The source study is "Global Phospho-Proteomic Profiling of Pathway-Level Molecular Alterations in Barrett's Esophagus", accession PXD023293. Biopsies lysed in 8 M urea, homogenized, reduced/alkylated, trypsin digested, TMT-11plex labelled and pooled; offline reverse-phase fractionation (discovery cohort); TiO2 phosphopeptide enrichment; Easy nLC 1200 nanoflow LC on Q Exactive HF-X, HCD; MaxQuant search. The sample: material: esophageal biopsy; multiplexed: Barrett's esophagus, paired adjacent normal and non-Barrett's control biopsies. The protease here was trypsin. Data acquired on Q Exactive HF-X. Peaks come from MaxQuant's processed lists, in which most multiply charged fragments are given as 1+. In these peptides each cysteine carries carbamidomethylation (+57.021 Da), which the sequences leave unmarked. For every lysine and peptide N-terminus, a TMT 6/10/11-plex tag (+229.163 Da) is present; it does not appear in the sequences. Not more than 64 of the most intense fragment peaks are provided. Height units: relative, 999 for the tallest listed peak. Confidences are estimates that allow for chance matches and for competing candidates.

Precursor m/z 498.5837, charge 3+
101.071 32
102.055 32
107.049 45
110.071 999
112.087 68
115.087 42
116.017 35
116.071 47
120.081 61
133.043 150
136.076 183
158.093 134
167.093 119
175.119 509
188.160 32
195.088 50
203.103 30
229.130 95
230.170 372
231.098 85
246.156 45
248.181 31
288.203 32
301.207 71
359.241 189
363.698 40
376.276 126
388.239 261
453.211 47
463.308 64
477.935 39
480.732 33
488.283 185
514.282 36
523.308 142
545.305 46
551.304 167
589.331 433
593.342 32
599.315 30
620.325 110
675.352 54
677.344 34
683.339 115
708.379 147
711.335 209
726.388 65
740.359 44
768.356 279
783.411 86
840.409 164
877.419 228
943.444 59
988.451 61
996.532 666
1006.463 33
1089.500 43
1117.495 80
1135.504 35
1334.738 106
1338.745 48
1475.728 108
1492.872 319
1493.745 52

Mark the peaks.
[(110.071, "immonium H"), (175.119, "y1"), (589.331, "y5"), (230.170, "whole tag"), (768.356, "b5"), (388.239, "b2"), (711.335, "b4"), (359.241, "y3"), (488.283, "y4"), (136.076, "immonium Y"), (551.304, "b3"), (133.043, "immonium C(cam)"), (708.379, "y6-18"), (523.308, "a3"), (158.093, "y1-17"), (167.093, "int(GH-28)"), (683.339, "a4"), (229.130, "y2-17"), (783.411, "y7"), (231.098, "int(TE)"), (1117.495, "b8-18"), (301.207, "b1"), (112.087, "immonium R-17"), (726.388, "y6"), (988.451, "b7-18"), (943.444, "y8"), (1493.745, "precursor"), (195.088, "int(GH)"), (453.211, "b6^2"), (246.156, "y2"), (740.359, "a5"), (363.698, "y6^2"), (1135.504, "b8"), (1006.463, "b7"), (102.055, "immonium E"), (203.103, "int(TE-28)")]

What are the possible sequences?
1. ASYCGHTEIAR 99%

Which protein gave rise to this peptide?
Ankyrin repeat domain-containing protein 39 (ANKRD39, Q53RE8), residues 104 to 114.

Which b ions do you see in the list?
b1, b2, b3, b4, b5, b6, b7 and b8.

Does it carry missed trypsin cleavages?
It has none.